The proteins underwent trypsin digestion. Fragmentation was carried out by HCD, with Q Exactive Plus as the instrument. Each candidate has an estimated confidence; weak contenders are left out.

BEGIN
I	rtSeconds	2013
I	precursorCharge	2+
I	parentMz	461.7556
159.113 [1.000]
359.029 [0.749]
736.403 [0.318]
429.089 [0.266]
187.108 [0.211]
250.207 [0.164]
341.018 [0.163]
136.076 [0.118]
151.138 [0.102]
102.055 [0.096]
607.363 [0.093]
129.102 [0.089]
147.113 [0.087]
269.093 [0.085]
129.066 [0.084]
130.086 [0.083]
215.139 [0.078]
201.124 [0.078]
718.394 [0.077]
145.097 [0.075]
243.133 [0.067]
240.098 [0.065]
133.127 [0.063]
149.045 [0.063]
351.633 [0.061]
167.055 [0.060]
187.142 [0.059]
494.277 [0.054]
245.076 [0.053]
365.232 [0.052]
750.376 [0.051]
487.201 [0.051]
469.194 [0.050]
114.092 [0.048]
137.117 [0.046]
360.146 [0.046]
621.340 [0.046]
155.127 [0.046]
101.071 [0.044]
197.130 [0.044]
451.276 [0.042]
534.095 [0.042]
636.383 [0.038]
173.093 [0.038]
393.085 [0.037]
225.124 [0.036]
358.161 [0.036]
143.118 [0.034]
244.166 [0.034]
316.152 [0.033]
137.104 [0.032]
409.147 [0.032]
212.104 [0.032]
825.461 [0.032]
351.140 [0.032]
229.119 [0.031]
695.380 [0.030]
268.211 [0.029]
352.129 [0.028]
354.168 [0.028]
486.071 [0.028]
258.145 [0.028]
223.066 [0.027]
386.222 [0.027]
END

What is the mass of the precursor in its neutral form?
Subtract 1.00728 from the m/z and multiply the result by 2: 921.497 Da.

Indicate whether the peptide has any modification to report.
Yes, the peptide is modified: a SILAC label on K8.

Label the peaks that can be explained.
159.113 [a2], 736.403 [y6], 187.108 [b2], 250.207 [y2], 151.138 [y1], 102.055 [immonium E], 607.363 [y5], 718.394 [y6-H2O], 133.127 [y1-H2O], 494.277 [y4], 365.232 [y3], 487.201 [int(ELED)], 358.161 [int(LED)], 316.152 [b3]

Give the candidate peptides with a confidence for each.
SVELEDVK(+4.03)
ID confidence: 0.99

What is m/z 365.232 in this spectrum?
m/z 365.232 is labelled y3, which refers to the last 3 residues (DVK), charge 1+.

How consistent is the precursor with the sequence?
Error +1.0 ppm vs. calculated m/z 461.7551.